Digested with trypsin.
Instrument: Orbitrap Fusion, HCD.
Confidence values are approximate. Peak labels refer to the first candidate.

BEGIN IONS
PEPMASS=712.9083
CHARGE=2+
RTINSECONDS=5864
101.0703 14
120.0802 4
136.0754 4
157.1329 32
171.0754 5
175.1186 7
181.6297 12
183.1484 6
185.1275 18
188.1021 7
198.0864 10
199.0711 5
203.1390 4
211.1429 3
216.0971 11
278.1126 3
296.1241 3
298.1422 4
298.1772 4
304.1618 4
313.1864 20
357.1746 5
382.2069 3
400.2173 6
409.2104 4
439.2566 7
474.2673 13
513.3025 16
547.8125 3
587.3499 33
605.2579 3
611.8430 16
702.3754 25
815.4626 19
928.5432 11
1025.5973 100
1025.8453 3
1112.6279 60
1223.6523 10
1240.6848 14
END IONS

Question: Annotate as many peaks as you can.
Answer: y1 +R 175.1186, y2 +E 304.1618, y4 +GI 474.2673, y5 +I 587.3499, y6 +D 702.3754, y7 +L 815.4626, y8 +L 928.5432, y9 +P 1025.5973, y9²⁺ 513.3025, y10 +S 1112.6279, y11 +Q 1240.6848, b2 +AI 185.1275, b3 +Q 313.1864, b4 +S 400.2173, y10-H2O²⁺ 547.8125, y11-NH3 1223.6523, y11-H2O²⁺ 611.8430, b4-H2O 382.2069, a2 157.1329, internal-PL-CO 183.1484, internal-QS-CO 188.1021, internal-QS-H2O 198.0864, internal-PL 211.1429, internal-QS 216.0971, internal-SPL 298.1772, internal-PLLD 439.2566, imm Q 101.0703

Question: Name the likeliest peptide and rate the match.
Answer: AIQSPLLDIGIER
Assignment confidence: secure